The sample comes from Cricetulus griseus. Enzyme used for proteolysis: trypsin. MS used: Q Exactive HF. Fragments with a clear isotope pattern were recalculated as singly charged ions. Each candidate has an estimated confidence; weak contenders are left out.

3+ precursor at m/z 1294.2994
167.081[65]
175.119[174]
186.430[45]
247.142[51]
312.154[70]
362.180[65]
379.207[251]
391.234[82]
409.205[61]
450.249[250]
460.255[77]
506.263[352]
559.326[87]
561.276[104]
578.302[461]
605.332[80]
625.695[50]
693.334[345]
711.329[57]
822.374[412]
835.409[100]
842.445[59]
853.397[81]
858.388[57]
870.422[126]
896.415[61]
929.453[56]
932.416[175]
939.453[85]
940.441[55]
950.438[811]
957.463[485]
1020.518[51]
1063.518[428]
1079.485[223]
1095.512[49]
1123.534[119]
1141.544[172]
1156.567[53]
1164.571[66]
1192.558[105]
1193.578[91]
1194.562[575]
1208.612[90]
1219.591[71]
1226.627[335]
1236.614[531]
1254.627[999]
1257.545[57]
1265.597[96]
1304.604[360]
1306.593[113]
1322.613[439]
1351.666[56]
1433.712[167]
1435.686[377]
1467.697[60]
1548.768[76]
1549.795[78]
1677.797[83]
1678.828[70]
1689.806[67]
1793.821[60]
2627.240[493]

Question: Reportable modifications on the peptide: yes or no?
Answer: Yes. To report: carbamidomethylation on C6.

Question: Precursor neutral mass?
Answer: The expression (m/z − 1.00728) × 3 evaluates to 3879.876 Da.

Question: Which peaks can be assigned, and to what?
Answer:
175.119,y(1)
247.142,b(2)
312.154,internal-PVD
362.180,y(3)-NH3
379.207,y(3)
391.234,internal-PPPV
409.205,internal-PPVD
450.249,y(4)
506.263,internal-PPPVD
561.276,y(5)-NH3
578.302,y(5)
605.332,internal-PPPVDV
693.334,y(6)
822.374,y(7)
853.397,b(7)-NH3
870.422,b(7)
932.416,y(8)-H2O
939.453,b(8)-H2O
940.441,b(8)-NH3
950.438,y(8)
957.463,b(8)
1063.518,y(9)
1123.534,b(10)-H2O
1141.544,b(10)
1194.562,y(10)
1226.627,a(11)
1236.614,b(11)-H2O
1254.627,b(11)
1265.597,y(22)^2
1304.604,y(11)-H2O
1322.613,y(11)
1351.666,b(12)
1435.686,y(12)
1548.768,y(13)
1677.797,y(14)
2627.240,y(23)

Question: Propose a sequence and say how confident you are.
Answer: VFINVC[Carbamidomethyl]HSPSIPPPVDVTEDELLQMLQEDQAGFR (almost certain, 99%)